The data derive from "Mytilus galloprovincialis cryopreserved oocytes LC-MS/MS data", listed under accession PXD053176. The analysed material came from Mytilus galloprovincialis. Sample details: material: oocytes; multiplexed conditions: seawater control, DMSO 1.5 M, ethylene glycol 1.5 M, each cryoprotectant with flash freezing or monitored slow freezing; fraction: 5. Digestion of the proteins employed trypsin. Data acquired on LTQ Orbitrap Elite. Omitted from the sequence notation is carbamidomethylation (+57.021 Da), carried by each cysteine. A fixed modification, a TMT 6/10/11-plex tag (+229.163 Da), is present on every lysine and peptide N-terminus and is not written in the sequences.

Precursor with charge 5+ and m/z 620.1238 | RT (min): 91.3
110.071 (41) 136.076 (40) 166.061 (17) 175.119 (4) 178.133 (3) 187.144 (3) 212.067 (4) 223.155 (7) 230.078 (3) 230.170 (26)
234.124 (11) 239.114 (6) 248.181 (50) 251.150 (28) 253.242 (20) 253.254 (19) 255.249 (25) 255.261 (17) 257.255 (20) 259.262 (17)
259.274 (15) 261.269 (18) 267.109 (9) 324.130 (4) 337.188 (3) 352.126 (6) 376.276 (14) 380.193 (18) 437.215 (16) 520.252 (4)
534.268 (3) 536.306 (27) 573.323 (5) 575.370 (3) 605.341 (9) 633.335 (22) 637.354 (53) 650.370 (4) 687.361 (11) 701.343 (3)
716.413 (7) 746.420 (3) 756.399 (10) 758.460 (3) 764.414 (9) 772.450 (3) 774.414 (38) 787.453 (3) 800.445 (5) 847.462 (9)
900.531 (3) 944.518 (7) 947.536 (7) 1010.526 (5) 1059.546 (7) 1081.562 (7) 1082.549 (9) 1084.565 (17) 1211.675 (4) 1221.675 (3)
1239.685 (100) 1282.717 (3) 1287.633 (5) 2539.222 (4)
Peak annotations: y1 +K = 376.276 | y2 +C = 536.306 | y3 +T = 637.354 | y4 +H = 774.414 | y6 +GL = 944.518 | y7 +D = 1059.546 | y9 +NN = 1287.633 | y10^2 +N = 701.343 | y4-H2O = 756.399 | b17-H2O^2 = 1010.526 | internal-HEG = 324.130 | immonium H = 110.071 | immonium Y = 136.076 | tag ion = 230.170
Possible peptides:
  IHEGPVLTISNAAYNNNDGLHTCK	probable, 90%
PTMs: only the fixed ones | Precursor error: -1.2 ppm | Explained intensity: 32% | Protein: Hemicentin (MGAL_10B047027, A0A8B6FU41) | Order not shown by the fragments: I1-Y14, G19-L20
Probable co-eluting peptide: GASQNIIPSSTGAAK (3+, m/z 620.69): b4 = 573.323 | y4 = 575.370 | b5 = 687.361 | b6 = 800.445 | y8 = 947.536